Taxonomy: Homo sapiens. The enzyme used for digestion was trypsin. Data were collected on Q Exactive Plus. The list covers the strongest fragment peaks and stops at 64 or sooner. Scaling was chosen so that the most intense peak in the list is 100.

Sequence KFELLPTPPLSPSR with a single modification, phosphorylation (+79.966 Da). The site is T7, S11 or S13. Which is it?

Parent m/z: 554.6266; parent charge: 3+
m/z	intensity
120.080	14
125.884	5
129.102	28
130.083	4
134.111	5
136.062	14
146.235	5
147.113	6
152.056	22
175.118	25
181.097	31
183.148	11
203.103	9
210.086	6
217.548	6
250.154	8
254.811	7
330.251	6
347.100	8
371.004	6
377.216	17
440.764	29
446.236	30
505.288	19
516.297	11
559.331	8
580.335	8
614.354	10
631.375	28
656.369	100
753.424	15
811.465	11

y4 at 446.236, y6 at 656.369 and y7 at 753.424: consistent with T7, not with S11. A modification at T7 accounts for y4 at 446.236, y6 at 656.369 and y7 at 753.424, whereas one at S13 does not. T7 is the modified position, so the peptide reads KFELLPT(ph)PPLSPSR.

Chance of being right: 99%
Peaks accounted for:
ion	m/z
imm(F)	120.080
y1	175.118
y7^2+	377.216
y4	446.236
y11-H3PO4^2+	580.335
b5-NH3	614.354
b5	631.375
y6	656.369
y7	753.424
b7-H3PO4	811.465